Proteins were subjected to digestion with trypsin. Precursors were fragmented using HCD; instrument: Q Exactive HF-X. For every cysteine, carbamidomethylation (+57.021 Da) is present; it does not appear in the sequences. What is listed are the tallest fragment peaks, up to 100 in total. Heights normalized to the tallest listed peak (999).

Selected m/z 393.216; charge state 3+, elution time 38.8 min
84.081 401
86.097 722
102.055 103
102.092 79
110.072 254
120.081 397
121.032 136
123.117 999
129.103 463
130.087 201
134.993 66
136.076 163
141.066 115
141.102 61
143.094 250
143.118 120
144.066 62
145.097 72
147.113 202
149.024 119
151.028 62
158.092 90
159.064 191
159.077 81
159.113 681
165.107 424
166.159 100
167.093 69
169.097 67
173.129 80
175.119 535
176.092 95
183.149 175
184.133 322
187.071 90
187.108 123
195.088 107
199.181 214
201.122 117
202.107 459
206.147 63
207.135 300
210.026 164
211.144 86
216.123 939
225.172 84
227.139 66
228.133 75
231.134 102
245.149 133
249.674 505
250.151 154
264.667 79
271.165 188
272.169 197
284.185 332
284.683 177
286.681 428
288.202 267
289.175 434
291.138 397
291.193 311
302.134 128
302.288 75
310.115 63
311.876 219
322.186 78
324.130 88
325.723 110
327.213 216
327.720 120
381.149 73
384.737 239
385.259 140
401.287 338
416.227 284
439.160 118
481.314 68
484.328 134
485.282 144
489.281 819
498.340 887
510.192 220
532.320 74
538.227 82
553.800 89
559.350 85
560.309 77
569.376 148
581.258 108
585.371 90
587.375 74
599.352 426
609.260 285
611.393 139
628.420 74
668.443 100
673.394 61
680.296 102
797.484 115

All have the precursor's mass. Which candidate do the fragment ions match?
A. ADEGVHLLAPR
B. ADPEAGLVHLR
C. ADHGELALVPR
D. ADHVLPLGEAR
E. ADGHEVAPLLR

E = ADGHEVAPLLR.

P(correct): 99%
Peak annotations: [(498.340, "y4"), (86.097, "imm(L/I)"), (175.119, "y1"), (249.674, "y4++"), (401.287, "y3"), (609.260, "b6"), (288.202, "y2"), (110.072, "imm(H)"), (510.192, "b5"), (569.376, "y5"), (797.484, "y7"), (102.055, "imm(E)"), (680.296, "b7"), (668.443, "y6"), (187.071, "b2"), (158.092, "y1-NH3"), (553.800, "y10++"), (324.130, "internal GHE"), (159.077, "a2"), (381.149, "b4"), (481.314, "y4-NH3"), (310.115, "internal DGH")]